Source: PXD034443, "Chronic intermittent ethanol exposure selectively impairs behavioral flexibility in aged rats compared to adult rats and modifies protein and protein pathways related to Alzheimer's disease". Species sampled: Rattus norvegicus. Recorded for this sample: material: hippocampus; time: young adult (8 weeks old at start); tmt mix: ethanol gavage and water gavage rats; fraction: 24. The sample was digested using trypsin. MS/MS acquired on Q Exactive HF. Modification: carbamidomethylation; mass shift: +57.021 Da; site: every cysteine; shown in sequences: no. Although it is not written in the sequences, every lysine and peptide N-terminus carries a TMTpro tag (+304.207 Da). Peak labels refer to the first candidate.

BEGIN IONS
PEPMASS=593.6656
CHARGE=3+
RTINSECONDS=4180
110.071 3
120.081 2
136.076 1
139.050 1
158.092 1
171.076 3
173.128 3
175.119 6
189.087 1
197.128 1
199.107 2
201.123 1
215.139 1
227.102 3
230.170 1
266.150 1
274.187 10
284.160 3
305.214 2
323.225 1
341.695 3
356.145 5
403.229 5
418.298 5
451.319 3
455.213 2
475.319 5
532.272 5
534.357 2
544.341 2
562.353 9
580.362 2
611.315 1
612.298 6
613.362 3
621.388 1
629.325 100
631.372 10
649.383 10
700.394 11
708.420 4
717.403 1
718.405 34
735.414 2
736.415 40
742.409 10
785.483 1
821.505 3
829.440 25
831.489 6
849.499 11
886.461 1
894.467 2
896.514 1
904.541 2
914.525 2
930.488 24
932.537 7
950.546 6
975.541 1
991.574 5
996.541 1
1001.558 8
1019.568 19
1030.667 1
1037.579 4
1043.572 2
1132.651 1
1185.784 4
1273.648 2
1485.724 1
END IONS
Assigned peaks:
- 175.119: y1 +R
- 274.187: y2 +V
- 403.229: y3 +E
- 532.272: y4 +E
- 629.325: y5 +P
- 742.409: y6 +I
- 829.440: y7 +S
- 930.488: y8 +T
- 1043.572: y9 +L
- 418.298: b1 +L
- 475.319: b2 +G
- 562.353: b3 +S
- 649.383: b4 +S
- 736.415: b5 +S
- 849.499: b6 +L
- 950.546: b7 +T
- 1037.579: b8 +S
- 158.092: y1-NH3
- 611.315: y5-H2O
- 612.298: y5-NH3
- 544.341: b3-H2O
- 631.372: b4-H2O
- 718.405: b5-H2O
- 831.489: b6-H2O
- 932.537: b7-H2O
- 1019.568: b8-H2O
- 1132.651: b9-H2O
- 534.357: a3
- 621.388: a4
- 708.420: a5
- 821.505: a6
- 171.076: internal-TS-H2O
- 173.128: internal-SL-CO
- 189.087: internal-TS
- 197.128: internal-LT-H2O
- 199.107: internal-PE-CO
- 201.123: internal-SL
- 215.139: internal-LT
- 227.102: internal-PE
- 356.145: internal-PEE
- 455.213: internal-PEEV
- 305.214: tag ion
Top hit: LGSSSLTSIPEEVR, 99%
PTMs: only the fixed ones
Elemental formula: C70[13C]7H132N18[15N]2O27
Calculated mass: 1777.9746 Da
Precursor mass error: +0.2 ppm
Bond coverage: 13 of 13